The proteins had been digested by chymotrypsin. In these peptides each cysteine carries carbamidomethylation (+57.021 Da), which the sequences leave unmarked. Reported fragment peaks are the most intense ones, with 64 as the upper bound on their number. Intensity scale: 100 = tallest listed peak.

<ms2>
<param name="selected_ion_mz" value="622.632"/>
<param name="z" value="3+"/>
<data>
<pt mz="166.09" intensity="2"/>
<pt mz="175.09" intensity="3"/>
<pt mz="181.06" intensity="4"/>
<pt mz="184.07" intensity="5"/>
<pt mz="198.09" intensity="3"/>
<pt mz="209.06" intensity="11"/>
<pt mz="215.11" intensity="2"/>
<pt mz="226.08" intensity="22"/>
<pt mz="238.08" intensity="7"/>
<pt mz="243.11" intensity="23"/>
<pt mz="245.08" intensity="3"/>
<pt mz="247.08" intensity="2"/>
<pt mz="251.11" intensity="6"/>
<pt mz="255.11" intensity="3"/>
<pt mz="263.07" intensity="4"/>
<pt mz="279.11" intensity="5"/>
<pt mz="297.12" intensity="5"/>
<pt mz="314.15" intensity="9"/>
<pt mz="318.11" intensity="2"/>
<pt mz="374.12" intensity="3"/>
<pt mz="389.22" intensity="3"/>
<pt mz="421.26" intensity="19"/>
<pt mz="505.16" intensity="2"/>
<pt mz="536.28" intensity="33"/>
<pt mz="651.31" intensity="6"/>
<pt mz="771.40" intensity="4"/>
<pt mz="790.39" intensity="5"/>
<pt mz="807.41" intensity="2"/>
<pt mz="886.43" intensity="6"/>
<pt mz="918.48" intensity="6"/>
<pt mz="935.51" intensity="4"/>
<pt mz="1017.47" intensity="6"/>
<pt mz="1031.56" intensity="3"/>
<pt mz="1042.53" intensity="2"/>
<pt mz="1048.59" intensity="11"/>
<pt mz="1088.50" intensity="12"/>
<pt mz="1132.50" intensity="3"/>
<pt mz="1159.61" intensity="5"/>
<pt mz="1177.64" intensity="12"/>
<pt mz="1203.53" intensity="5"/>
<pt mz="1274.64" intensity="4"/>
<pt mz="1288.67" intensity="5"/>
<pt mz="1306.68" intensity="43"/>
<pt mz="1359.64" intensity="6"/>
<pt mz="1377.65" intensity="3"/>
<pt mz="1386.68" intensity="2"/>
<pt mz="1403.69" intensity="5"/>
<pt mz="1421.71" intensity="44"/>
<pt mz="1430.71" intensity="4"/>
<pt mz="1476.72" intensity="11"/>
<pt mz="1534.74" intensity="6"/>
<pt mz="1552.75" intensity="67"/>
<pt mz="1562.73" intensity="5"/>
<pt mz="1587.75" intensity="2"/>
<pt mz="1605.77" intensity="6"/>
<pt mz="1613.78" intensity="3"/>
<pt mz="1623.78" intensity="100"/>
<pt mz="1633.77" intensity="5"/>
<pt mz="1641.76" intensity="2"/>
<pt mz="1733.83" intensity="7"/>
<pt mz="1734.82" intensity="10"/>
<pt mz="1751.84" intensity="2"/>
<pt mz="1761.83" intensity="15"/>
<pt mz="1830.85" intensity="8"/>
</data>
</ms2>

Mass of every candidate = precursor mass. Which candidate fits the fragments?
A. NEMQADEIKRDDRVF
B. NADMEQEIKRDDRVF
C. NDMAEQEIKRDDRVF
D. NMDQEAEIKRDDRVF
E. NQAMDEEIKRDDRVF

NQAMDEEIKRDDRVF, listed as E.

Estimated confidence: 0.99
Fragment assignments: 166.09 y1+, 421.26 y3+, 536.28 y4+, 651.31 y5+, 807.41 y6+, 935.51 y7+, 1048.59 y8+, 1177.64 y9+, 1306.68 y10+, 1421.71 y11+, 1552.75 y12+, 1623.78 y13+, 1751.84 y14+, 243.11 b2+, 314.15 b3+, 790.39 y6-NH3+, 918.48 y7-NH3+, 1031.56 y8-NH3+, 1288.67 y10-H2O+, 1403.69 y11-H2O+, 1534.74 y12-H2O+, 1605.77 y13-H2O+, 1733.83 y14-H2O+, 1734.82 y14-NH3+, 226.08 b2-NH3+, 297.12 b3-NH3+, 215.11 a2+, 245.08 internal DE, 247.08 internal MD, 318.11 internal AMD, 374.12 internal DEE, 505.16 internal MDEE